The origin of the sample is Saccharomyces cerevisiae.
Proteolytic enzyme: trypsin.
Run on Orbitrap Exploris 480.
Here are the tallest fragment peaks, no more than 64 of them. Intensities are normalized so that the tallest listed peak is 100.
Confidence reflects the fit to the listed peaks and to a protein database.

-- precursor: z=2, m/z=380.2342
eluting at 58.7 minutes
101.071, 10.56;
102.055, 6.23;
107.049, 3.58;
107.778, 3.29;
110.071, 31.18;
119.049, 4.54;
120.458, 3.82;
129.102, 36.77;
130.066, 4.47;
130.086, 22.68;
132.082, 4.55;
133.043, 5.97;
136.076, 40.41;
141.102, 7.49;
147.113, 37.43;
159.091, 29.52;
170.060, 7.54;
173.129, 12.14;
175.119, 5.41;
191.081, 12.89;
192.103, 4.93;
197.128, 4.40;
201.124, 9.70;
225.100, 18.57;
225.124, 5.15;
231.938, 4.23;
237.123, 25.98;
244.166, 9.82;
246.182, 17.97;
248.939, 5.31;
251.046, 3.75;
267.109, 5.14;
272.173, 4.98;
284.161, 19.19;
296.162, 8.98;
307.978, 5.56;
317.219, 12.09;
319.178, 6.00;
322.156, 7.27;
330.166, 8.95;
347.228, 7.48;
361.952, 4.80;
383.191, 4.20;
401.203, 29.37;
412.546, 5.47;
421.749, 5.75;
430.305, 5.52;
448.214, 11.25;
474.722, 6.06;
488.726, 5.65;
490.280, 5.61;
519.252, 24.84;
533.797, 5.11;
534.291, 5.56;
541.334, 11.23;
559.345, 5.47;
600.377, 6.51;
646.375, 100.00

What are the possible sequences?
IST(fo)LAVK
Assignment confidence: good, 90%

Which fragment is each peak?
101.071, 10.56 ?;
102.055, 6.23 ?;
107.049, 3.58 ?;
107.778, 3.29 ?;
110.071, 31.18 ?;
119.049, 4.54 ?;
120.458, 3.82 ?;
129.102, 36.77 y1-H2O;
130.066, 4.47 ?;
130.086, 22.68 y1-NH3;
132.082, 4.55 ?;
133.043, 5.97 ?;
136.076, 40.41 ?;
141.102, 7.49 ?;
147.113, 37.43 y1;
159.091, 29.52 ?;
170.060, 7.54 ?;
173.129, 12.14 a2;
175.119, 5.41 ?;
191.081, 12.89 ?;
192.103, 4.93 ?;
197.128, 4.40 ?;
201.124, 9.70 b2;
225.100, 18.57 ?;
225.124, 5.15 ?;
231.938, 4.23 ?;
237.123, 25.98 ?;
244.166, 9.82 ?;
246.182, 17.97 y2;
248.939, 5.31 ?;
251.046, 3.75 ?;
267.109, 5.14 ?;
272.173, 4.98 ?;
284.161, 19.19 ?;
296.162, 8.98 ?;
307.978, 5.56 ?;
317.219, 12.09 y3;
319.178, 6.00 ?;
322.156, 7.27 ?;
330.166, 8.95 b3;
347.228, 7.48 ?;
361.952, 4.80 ?;
383.191, 4.20 ?;
401.203, 29.37 internal ST(fo)LA;
412.546, 5.47 ?;
421.749, 5.75 ?;
430.305, 5.52 y4;
448.214, 11.25 ?;
474.722, 6.06 ?;
488.726, 5.65 ?;
490.280, 5.61 ?;
519.252, 24.84 ?;
533.797, 5.11 ?;
534.291, 5.56 ?;
541.334, 11.23 y5-H2O;
559.345, 5.47 y5;
600.377, 6.51 ?;
646.375, 100.00 y6

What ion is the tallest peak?
At m/z 646.375: y6, corresponding to the last 6 residues (STLAVK), charge 1+.

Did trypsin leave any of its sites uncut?
No missed sites.

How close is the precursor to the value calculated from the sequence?
Theoretical m/z 380.2342; mass error +0.1 ppm.